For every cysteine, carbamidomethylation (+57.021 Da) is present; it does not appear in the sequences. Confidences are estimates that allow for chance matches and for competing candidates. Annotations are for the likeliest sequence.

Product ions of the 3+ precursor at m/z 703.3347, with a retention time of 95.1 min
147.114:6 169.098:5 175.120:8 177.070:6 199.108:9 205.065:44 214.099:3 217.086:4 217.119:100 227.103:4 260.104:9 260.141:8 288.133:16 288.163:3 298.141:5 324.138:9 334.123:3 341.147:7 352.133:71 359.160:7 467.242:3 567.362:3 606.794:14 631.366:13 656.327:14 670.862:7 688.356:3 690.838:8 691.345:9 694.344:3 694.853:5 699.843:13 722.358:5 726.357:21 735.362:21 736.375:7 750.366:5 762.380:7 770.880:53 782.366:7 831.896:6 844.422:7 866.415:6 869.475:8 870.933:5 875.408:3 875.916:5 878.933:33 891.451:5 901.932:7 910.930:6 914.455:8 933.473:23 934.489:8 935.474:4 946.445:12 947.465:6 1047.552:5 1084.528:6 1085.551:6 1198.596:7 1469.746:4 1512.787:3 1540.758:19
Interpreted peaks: y2 +PT 217.119, y13²⁺ 694.853, y17²⁺ 878.933, b2 +M[Oxidation]G 205.065, b3 +F 352.133, b14²⁺ 782.366, b15²⁺ +V 831.896, b16²⁺ +S 875.408, b17²⁺ +A 910.930, b18²⁺ +A 946.445, y2-H2O 199.108, y7-NH3 656.327, b3-H2O 334.123, b17-H2O²⁺ 901.932, a2 177.070, a3 324.138, internal-AP 169.098, internal-PE 227.103, internal-PEA 298.141, internal-EAAS 359.160, b16²⁺ isotope 875.916
Leading candidate: M[Oxidation]GFPEAASSFRTHQVSAAPT
Confidence in the match: good
Precursor mass error: +1.4 ppm; Matched intensity: 48%; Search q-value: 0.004; Protein match: Sterol carrier protein 2 (Scp2, P32020); Protein positions: 405-424; Specificity: one end was not made by the enzyme

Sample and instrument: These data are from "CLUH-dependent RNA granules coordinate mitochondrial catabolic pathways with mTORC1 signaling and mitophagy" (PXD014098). The biological material was derived from Mus musculus. Sample conditions: material: primary hepatocytes; genotype: liver-specific Cluh knockout. Protease used: trypsin. Measured on Q Exactive (HCD).